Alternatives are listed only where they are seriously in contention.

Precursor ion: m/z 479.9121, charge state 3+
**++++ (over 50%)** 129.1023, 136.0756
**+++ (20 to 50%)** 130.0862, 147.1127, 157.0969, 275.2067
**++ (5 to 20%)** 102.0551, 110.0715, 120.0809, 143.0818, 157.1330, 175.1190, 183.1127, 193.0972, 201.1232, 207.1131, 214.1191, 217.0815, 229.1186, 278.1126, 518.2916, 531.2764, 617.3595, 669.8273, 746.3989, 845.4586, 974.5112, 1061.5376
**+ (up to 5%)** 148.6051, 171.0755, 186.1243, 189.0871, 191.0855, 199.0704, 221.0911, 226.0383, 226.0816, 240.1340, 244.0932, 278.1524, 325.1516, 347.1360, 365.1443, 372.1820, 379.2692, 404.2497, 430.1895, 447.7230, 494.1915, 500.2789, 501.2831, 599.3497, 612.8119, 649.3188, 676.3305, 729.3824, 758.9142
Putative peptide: VGGYSEVEVNEKK
Confidence in the match: very high
Share of listed intensity explained: 78%
Bonds covered: 11 of 12
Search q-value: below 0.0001
Protein: Heat shock protein 60 (TRIADDRAFT_54071, B3RR11)
Residues: 407-419
Observed mass: 1436.714 Da
Order not shown by the fragments: E6-V7
Annotation: {"136.08": "imm(Y)", "129.10": "a2", "147.11": "y1", "130.09": "y1-NH3", "275.21": "y2", "157.10": "b2", "746.40": "y6", "217.08": "internal SE", "193.10": "internal GY-CO", "102.06": "imm(E)", "531.28": "y9 2+", "617.36": "y5", "518.29": "y4", "278.11": "internal GGY", "1061.54": "y9", "669.83": "y12 2+", "201.12": "internal EV-CO", "229.12": "internal EV", "974.51": "y8", "214.12": "b3", "221.09": "internal GY", "729.38": "y6-NH3", "226.08": "internal NE-H2O", "365.14": "internal GGYS", "612.81": "y10 2+", "199.07": "internal SE-H2O", "244.09": "internal NE", "404.25": "y3", "500.28": "y4-H2O", "599.35": "y5-H2O", "186.12": "a3", "189.09": "internal SE-CO"}

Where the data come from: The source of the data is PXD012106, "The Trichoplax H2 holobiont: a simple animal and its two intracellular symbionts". The analysed material came from Trichoplax sp. H2. Protease: trypsin. How were the spectra acquired? On Q Exactive, using HCD.